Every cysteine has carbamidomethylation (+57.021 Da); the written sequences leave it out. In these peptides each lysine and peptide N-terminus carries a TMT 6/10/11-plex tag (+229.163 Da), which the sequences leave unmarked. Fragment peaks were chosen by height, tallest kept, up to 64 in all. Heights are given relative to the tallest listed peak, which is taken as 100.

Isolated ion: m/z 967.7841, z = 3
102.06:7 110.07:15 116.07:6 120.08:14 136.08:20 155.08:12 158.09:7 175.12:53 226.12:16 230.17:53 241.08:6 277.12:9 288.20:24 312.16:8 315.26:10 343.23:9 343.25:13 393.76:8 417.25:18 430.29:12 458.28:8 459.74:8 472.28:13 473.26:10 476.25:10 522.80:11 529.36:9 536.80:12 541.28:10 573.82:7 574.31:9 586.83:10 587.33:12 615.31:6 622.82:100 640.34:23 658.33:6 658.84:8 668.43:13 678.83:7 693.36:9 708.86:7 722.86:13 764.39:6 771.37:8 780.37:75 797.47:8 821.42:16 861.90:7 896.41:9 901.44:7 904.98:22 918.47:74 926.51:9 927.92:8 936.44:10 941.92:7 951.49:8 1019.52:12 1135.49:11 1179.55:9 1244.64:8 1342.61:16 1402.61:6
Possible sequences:
#1 LSVREEEGDAEDYCTPGAFELER 0.99
Elemental formula: C120[13C]4H190N31[15N]O46S; Precursor mass error: -1.1 ppm; Bonds covered: 18 of 22; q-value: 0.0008; Protein match: Dual specificity phosphatase 29 (Dusp29, Q8BK84); Protein positions: 20-42; Protein's organism: Mus musculus; Measured neutral mass: 2900.330 Da
Matched peaks:
| m/z | ion |
|---|---|
| 102.06 | E immonium |
| 120.08 | F immonium |
| 136.08 | Y immonium |
| 155.08 | internal PG |
| 158.09 | y1-NH3 |
| 175.12 | y1 |
| 226.12 | internal PGA |
| 230.17 | cleaved tag |
| 277.12 | internal FE |
| 315.26 | a1 |
| 343.23 | b4²⁺ |
| 343.25 | b1 |
| 417.25 | y3 |
| 430.29 | b2 |
| 459.74 | y8²⁺ |
| 472.28 | b6²⁺ |
| 529.36 | b3 |
| 536.80 | b7²⁺ |
| 615.31 | internal PGAFEL |
| 622.82 | b9²⁺ |
| 658.33 | b10²⁺ |
| 658.84 | b10²⁺+i |
| 668.43 | b4-NH3 |
| 693.36 | y5 |
| 722.86 | b11²⁺ |
| 764.39 | y6 |
| 771.37 | b12-H2O²⁺ |
| 780.37 | b12²⁺ |
| 797.47 | b5-NH3 |
| 821.42 | y7 |
| 861.90 | b13²⁺ |
| 901.44 | y8-NH3 |
| 918.47 | y8 |
| 926.51 | b6-NH3 |
| 941.92 | b14²⁺ |
| 1019.52 | y9 |
| 1179.55 | y10 |
| 1244.64 | b9 |
| 1342.61 | y11 |

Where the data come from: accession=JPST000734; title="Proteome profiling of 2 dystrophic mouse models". Sample species: Mus musculus. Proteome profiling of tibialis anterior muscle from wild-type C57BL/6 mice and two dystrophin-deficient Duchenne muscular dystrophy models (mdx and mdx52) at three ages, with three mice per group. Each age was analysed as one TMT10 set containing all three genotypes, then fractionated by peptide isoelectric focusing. Recorded for this sample: strain: C57BL/6 background; material: tibialis anterior muscle; health: mixed: healthy and Duchenne muscular dystrophy models; time: 80 weeks of age; multiplexed genotypes: wild type, mdx, mdx52 (3 mice each); fraction: IEF fraction 15. The protein sample was treated with trypsin for digestion. MS instrument: Q Exactive | fragmentation: HCD.